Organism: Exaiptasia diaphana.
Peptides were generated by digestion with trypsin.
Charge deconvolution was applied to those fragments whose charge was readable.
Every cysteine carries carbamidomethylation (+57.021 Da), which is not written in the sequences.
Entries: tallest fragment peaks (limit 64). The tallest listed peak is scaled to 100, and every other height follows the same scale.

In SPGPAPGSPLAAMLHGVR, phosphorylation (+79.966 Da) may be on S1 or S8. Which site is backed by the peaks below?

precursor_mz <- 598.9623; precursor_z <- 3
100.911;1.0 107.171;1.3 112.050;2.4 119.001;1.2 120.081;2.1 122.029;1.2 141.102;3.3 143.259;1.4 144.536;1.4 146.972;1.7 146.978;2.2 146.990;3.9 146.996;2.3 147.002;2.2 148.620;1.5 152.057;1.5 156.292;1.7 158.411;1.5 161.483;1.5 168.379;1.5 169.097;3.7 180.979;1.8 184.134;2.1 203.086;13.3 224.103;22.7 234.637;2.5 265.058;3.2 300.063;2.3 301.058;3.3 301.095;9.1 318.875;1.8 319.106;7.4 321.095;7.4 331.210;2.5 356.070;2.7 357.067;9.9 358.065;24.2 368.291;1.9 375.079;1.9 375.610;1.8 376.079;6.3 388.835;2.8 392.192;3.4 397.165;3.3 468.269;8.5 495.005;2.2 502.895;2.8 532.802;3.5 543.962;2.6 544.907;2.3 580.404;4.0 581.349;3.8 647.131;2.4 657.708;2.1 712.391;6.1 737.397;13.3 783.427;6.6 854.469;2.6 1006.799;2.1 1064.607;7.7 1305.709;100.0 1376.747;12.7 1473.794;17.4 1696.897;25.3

The peptide is S(ph)PGPAPGSPLAAMLHGVR; the site is S1. Ion(s) y15++ at 737.397, y13 at 1305.709 and y15 at 1473.794: match for S1, no match for S8.

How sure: 99%
Fragment ions:
ion	m/z
int. PA-CO	141.102
int. PA	169.097
int. AM	203.086
b3-H3PO4	224.103
y4++	234.637
b2	265.058
y3	331.210
b5-H3PO4	392.192
y4	468.269
y10++	532.802
y5	581.349
y6	712.391
y15++	737.397
y7	783.427
y8	854.469
y10	1064.607
y13	1305.709
y14	1376.747
y15	1473.794